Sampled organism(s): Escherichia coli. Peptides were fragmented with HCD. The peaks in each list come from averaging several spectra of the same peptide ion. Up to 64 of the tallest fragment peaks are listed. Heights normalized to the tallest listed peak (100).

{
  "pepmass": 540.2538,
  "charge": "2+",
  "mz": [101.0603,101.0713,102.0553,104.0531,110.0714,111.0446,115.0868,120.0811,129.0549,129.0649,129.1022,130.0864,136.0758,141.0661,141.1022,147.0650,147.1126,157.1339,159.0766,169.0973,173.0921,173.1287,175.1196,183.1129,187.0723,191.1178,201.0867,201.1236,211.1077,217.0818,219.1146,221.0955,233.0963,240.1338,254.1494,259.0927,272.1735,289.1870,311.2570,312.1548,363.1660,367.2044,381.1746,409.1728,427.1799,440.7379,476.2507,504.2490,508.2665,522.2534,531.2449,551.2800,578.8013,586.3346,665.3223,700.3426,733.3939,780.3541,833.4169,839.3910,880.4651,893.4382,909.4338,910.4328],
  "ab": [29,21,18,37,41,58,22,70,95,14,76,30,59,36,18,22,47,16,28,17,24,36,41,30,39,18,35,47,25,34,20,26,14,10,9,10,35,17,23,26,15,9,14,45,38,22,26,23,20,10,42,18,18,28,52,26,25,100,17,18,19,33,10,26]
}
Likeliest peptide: ADLDNFDAAK
Probability correct: 99%
Runners-up: -
Monoisotopic mass: 1078.4931 Da
Share of listed intensity explained: 31%
Cleavages seen: 6 of 9
Explained peaks:
F immonium	120.08
y1-H2O	129.10
y1-NH3	130.09
y1	147.11
a2	159.08
b2	187.07
y2-NH3	201.12
y3	289.19
parent-H2O^2	531.24
y5	551.28
y6	665.32
y7	780.35
y8	893.44